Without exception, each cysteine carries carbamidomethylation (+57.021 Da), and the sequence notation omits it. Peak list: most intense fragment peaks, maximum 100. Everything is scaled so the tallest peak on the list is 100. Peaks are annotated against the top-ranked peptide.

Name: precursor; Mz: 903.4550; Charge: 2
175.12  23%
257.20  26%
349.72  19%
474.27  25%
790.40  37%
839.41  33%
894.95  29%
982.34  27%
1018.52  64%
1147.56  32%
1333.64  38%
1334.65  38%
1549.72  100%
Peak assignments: 175.12 y_1 +R, 474.27 y_4 +AVE, 790.40 y_7 +TNT, 1018.52 y_9 +EV, 1147.56 y_10 +E, 1333.64 y_11 +W, 1549.72 y_13 +SE, 839.41 y_14^2 +K, 257.20 b_2 +KK, 894.95 prec-17^2, 1334.65 y_11 M+1
Call: KKSEWEEVTNTAVER
Confidence in the match: 99%
Modifications: none; Monoisotopic mass: 1804.8955 Da; Intensity explained: 91%; Backbone bonds with an ion: 8 of 14; Neutral mass: 1804.895 Da

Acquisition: The sample comes from Mus musculus. Recorded for this sample: material: soleus muscle fiber sarcoplasm, laser-microdissected; extract: tryptic digest. Proteolysis was carried out with trypsin. Recorded on Q Exactive.